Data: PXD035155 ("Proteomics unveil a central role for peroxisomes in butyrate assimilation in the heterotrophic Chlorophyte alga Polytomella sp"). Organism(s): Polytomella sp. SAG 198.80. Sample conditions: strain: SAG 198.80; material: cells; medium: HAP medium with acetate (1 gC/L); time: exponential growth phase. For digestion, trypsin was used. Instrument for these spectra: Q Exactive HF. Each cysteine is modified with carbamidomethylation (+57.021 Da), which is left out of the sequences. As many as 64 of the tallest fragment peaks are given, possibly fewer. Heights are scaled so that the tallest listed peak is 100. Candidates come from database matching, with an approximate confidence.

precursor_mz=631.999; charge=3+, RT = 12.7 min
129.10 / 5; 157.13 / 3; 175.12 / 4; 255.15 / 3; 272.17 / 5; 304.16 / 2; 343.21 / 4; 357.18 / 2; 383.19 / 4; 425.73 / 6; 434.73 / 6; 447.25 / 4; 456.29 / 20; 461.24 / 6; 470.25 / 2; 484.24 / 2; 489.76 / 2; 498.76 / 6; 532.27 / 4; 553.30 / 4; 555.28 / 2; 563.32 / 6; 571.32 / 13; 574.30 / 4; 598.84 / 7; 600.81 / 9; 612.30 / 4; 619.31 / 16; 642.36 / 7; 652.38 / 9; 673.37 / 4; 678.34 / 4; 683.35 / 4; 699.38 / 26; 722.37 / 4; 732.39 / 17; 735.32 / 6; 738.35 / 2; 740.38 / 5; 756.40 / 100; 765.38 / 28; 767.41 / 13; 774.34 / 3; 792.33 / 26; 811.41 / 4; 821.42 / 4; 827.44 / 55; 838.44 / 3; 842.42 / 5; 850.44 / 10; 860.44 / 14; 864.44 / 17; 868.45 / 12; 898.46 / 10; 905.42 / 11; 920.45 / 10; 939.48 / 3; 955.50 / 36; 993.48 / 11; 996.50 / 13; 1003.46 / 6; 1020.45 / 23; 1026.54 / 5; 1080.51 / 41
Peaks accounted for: y1+ = 175.12 | y2-NH3+ = 255.15 | y2+ = 272.17 | y3+ = 343.21 | int GADL = 357.18 | int PAVD = 383.19 | b9-H2O++ = 425.73 | b9++ = 434.73 | y4+ = 456.29 | b10-H2O++ = 461.24 | b10++ = 470.25 | int PAVDT = 484.24 | b11-H2O++ = 489.76 | b11++ = 498.76 | b6+ = 553.30 | int PAVDTA = 555.28 | y5+ = 571.32 | y6+ = 642.36 | b7+ = 652.38 | y7+ = 699.38 | y8+ = 756.40 | b8+ = 767.41 | y9+ = 827.44 | b9-H2O+ = 850.44 | b20++ = 860.44 | b9+ = 868.45 | y10+ = 898.46 | b10+ = 939.48 | y11+ = 955.50 | b11+ = 996.50 | y12+ = 1026.54
Sequence: GAQKPAVDTAGAAGGADLAPR
Estimated confidence: secure, 99%
Modifications: none; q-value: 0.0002
Probable co-eluting peptide: KVAQM(ox)VNDQELSVEER/3 at m/z 630.98, with y2+ = 304.16 | y4+ = 532.27 | b5+ = 574.30 | y5+ = 619.31 | b6+ = 673.37 | y6+ = 732.39